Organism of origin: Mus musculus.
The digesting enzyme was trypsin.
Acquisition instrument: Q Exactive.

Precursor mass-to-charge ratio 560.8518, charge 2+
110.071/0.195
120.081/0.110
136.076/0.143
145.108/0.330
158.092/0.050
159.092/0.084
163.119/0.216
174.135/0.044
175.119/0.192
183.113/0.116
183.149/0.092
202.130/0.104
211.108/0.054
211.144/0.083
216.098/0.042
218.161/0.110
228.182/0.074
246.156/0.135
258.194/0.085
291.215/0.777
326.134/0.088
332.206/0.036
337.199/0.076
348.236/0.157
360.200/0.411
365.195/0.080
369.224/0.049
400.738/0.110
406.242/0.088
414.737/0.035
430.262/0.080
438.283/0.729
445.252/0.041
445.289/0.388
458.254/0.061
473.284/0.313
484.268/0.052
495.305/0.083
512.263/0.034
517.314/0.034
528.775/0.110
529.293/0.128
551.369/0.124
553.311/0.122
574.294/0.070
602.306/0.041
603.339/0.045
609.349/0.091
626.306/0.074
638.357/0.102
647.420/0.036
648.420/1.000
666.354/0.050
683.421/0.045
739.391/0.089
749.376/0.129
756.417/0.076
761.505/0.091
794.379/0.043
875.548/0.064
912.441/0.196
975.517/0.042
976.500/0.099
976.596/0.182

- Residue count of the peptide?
  Its length is 7 residues.

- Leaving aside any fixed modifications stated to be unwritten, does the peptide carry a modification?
  Reportable modification: yes; an iTRAQ 4-plex tag on the N-terminus and an iTRAQ 4-plex tag on K7.

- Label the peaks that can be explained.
  y1+ +K[iTRAQ4plex] at 291.215, y2+ +F at 438.283, y3+ +I at 551.369, y4+ +P at 648.420, y5+ +L at 761.505, y6+ +N at 875.548, b1+ +[iTRAQ4plex]-T at 246.156, b2+ +N at 360.200, b3+ +L at 473.284, b5+ +PI at 683.421, b4-NH3+ at 553.311, a1+ at 218.161, a2+ at 332.206, a3+ at 445.289, int. LP-CO at 183.149, int. LP at 211.144, imm F at 120.081, cleaved tag at 145.108

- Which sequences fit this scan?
  [iTRAQ4plex]-TNLPIFK[iTRAQ4plex] - 0.99

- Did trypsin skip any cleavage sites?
  None present.